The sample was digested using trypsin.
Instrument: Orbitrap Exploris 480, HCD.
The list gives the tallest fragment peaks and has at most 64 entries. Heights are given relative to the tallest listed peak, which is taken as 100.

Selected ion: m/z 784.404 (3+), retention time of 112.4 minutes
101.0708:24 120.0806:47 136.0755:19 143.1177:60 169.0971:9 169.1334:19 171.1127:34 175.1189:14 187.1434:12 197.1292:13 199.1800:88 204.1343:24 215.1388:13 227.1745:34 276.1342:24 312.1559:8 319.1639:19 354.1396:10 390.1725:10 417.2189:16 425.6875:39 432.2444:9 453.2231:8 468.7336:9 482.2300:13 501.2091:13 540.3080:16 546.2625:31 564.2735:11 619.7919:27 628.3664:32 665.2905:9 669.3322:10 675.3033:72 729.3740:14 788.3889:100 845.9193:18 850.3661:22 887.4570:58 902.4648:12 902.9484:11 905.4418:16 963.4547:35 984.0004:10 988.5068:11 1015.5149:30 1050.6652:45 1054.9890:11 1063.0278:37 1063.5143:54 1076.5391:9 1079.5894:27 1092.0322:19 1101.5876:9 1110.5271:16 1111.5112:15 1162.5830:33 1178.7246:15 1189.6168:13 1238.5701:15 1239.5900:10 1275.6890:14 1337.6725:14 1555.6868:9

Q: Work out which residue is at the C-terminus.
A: R, arginine.

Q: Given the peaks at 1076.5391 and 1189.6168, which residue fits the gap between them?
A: The match is leucine or isoleucine (L/I): gap 113.0777, residue mass 113.0841.

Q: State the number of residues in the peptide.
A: Residue count: 20.

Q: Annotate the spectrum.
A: 175.1189 y1; 417.2189 y3; 546.2625 y4; 675.3033 y5; 788.3889 y6; 887.4570 y7; 1015.5149 y8; 1162.5830 y9; 1063.0278 y18(2+); 227.1745 b2; 1076.5391 b10; 1189.6168 b11; 199.1800 a2; 312.1559 internal PVD; 354.1396 internal SEH; 665.2905 internal PVDSEH; 101.0708 immonium Q; 120.0806 immonium F

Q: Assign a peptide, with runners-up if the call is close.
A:
1. LLPVDSEHNAIFQVLEENQR (high)

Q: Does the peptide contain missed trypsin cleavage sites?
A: It has none.